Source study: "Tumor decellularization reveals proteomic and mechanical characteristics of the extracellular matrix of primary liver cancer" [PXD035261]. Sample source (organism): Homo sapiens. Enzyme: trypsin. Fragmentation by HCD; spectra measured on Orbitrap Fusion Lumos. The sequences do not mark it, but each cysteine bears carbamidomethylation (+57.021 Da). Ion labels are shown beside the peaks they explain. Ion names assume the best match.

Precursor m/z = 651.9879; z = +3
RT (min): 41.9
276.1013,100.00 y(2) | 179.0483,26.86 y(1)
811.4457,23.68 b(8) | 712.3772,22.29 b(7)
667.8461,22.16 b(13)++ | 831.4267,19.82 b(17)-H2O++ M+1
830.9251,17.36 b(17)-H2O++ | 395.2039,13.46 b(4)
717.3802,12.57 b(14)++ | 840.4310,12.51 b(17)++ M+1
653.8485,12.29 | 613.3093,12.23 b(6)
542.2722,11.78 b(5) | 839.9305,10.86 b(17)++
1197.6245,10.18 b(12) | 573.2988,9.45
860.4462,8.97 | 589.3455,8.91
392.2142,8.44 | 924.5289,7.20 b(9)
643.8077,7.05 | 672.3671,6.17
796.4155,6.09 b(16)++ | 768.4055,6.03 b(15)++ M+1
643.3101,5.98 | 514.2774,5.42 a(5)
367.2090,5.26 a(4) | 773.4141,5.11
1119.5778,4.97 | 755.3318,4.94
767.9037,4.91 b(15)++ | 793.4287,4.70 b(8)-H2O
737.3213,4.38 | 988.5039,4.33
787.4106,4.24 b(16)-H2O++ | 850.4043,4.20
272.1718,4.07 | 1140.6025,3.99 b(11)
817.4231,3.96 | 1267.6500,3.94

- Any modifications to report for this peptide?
  No, there is none to report.

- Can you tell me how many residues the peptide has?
  It contains 19 residues.

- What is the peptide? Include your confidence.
  GTVHFAVVITDGHVTGSPC
Confidence in the match: 99%

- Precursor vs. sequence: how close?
  Against the calculated m/z of 651.9878, the error is +0.2 ppm.

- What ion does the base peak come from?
  The ion observed at m/z 276.1013 is y(2). It represents the last 2 residues (PC), charge 1+.

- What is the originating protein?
  Collagen alpha-2(VI) chain (COL6A2, P12110), residues 152 to 170.